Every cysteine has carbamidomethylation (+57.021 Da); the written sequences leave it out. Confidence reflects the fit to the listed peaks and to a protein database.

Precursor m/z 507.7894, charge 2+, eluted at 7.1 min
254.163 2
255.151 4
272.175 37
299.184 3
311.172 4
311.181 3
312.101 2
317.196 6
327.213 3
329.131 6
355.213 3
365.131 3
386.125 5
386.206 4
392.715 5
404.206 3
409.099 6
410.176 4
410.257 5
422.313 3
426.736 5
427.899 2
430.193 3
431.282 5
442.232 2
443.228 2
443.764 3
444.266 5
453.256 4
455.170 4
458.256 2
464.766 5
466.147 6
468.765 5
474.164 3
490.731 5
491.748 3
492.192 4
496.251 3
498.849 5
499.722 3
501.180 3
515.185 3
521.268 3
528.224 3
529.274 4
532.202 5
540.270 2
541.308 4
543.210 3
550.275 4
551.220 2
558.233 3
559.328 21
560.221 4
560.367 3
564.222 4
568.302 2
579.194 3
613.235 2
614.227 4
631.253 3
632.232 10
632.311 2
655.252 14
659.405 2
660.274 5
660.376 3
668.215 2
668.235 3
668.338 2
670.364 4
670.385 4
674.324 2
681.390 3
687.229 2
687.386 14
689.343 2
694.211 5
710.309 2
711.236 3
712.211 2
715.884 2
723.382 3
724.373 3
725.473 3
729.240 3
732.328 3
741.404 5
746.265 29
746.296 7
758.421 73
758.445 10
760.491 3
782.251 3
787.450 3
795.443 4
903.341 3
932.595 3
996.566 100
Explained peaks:
317.20	y3
559.33	y5
687.39	y6
758.42	y7
443.76	y8^2
299.18	y3-H2O
670.36	y6-NH3
741.40	y7-NH3
311.17	b3-NH3
442.23	AQEI internal
Suggested sequence: QKAQEIAAR
Conf.: near certain, 98%
Runners-up: none found
Modified residues: none
Formula: C42H75N15O14
Matched intensity: 22%
Cleavages seen: 5 of 8
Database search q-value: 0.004
Measured neutral mass: 1013.564 Da
Order not fixed by the main ion series: E5-I6, A7-R9

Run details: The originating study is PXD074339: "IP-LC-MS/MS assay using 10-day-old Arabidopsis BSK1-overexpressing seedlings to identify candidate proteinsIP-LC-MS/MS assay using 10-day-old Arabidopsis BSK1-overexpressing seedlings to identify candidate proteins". Taxon: Arabidopsis thaliana. Conditions of this sample: material: seedlings; time: 10 days; extract: anti-GFP immunoprecipitation. Cleaved with trypsin. Fragmentation: CID; instrument: timsTOF Pro.